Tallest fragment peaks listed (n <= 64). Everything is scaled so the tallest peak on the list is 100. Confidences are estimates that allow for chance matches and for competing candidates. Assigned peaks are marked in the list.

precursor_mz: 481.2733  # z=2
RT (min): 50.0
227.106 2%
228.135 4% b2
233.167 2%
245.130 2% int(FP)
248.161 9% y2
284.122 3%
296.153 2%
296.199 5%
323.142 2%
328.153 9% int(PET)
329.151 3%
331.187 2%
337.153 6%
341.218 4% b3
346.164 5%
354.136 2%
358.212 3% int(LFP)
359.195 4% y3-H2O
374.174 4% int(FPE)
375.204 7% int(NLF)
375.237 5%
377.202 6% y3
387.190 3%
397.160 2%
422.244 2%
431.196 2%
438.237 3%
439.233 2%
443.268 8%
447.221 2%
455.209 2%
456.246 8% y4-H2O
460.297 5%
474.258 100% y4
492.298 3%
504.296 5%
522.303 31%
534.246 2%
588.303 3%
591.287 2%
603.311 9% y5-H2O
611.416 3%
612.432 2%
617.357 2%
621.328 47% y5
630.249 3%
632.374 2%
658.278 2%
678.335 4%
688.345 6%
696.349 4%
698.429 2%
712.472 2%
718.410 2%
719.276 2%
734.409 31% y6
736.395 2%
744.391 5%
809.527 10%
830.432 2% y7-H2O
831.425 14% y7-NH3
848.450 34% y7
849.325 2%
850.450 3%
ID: INLFPETK [99%]
Modified residues: none
Elemental formula: C45H72N10O13
Calculated monoisotopic mass: 960.5280 Da
Explained intensity: 63%
Backbone bonds with an ion: 6 of 7
Protein: AP-2 complex subunit alpha-1 (AP2A1, O95782)

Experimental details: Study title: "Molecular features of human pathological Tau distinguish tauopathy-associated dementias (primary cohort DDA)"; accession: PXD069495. The sample material stems from Homo sapiens. The protease here was trypsin. Instrument used: timsTOF Pro.